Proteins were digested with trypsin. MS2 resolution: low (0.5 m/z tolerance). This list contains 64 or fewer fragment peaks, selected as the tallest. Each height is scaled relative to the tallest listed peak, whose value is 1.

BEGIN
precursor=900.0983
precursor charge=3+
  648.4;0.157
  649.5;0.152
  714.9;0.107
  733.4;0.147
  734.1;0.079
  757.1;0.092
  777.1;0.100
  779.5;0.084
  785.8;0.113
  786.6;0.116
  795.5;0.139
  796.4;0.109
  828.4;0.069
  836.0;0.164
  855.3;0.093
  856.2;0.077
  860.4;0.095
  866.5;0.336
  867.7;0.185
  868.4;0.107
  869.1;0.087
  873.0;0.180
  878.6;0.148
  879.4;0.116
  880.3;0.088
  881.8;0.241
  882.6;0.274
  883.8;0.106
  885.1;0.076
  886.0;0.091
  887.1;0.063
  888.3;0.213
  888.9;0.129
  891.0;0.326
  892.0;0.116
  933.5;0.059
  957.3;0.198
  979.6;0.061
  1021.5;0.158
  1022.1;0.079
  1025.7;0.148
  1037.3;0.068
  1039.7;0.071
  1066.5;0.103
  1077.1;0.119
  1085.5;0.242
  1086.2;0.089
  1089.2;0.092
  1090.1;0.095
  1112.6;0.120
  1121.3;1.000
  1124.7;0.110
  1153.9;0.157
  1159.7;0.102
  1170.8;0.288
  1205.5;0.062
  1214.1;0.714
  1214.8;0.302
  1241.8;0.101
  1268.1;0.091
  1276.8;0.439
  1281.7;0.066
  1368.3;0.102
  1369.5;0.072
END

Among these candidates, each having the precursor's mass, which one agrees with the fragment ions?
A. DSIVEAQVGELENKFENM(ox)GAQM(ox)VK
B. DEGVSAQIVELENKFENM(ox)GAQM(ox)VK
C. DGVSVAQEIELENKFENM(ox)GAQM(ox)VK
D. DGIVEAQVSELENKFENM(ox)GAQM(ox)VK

C fits best.

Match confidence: very high, 99%
Assigned peaks: 714.9 y12++, 757.1 b14++, 779.5 y13++, 836.0 y14++, 957.3 y16++, 1021.5 y17++ or y9-H2O, 1025.7 b18++, 1039.7 y9, 1085.5 y18++, 1121.3 y19++, 1153.9 b21++, 1170.8 y20++, 1214.1 y21++, 1276.8 b23++